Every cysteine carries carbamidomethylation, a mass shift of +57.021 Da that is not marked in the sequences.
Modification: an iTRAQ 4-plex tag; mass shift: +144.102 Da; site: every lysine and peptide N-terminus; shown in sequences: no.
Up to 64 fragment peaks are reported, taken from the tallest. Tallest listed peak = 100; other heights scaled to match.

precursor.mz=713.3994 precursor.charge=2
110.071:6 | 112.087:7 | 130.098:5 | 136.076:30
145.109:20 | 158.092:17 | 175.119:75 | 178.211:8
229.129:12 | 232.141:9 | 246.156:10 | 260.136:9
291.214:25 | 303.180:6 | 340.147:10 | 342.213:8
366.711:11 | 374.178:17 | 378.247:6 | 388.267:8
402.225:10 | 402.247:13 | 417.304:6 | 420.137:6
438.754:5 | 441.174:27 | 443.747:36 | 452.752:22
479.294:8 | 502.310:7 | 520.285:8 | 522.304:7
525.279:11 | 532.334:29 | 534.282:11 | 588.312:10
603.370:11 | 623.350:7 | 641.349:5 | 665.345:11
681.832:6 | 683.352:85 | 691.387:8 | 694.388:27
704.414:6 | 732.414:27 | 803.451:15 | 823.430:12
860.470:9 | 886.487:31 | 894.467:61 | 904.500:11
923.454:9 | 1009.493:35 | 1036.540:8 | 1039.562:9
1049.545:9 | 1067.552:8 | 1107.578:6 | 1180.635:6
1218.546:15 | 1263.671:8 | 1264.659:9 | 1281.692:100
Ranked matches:
1) KDAEATYLAR (prob. 0.99)
PTMs: only the fixed ones
Monoisotopic mass: 1424.7867 Da
Share of listed intensity explained: 55%
Backbone bonds with an ion: 9 of 9
Taxon: Mus musculus
Observed mass: 1424.784 Da
Order not shown by the fragments: none
Matched peaks: 175.119 = y1, 246.156 = y2, 522.304 = y4, 623.350 = y5, 694.388 = y6, 823.430 = y7, 894.467 = y8, 1009.493 = y9, 417.304 = b1, 532.334 = b2, 603.370 = b3, 732.414 = b4, 803.451 = b5, 402.225 = b5^2+, 904.500 = b6, 452.752 = b6^2+, 1067.552 = b7, 534.282 = b7^2+, 1180.635 = b8, 158.092 = y1-NH3, 229.129 = y2-NH3, 342.213 = y3-NH3, 886.487 = b6-H2O, 443.747 = b6-H2O^2+, 1049.545 = b7-H2O, 525.279 = b7-H2O^2+, 704.414 = a4, 1039.562 = a7, 112.087 = immonium R-NH3, 136.076 = immonium Y, 145.109 = whole tag

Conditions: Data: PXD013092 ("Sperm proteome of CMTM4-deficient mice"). This one is from Mus musculus. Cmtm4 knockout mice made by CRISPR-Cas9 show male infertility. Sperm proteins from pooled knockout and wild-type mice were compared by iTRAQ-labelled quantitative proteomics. Recorded for this sample: material: sperm; itraq mix: Cmtm4 knockout and wild type. The peptides come from proteins digested with trypsin. Which instrument? Q Exactive.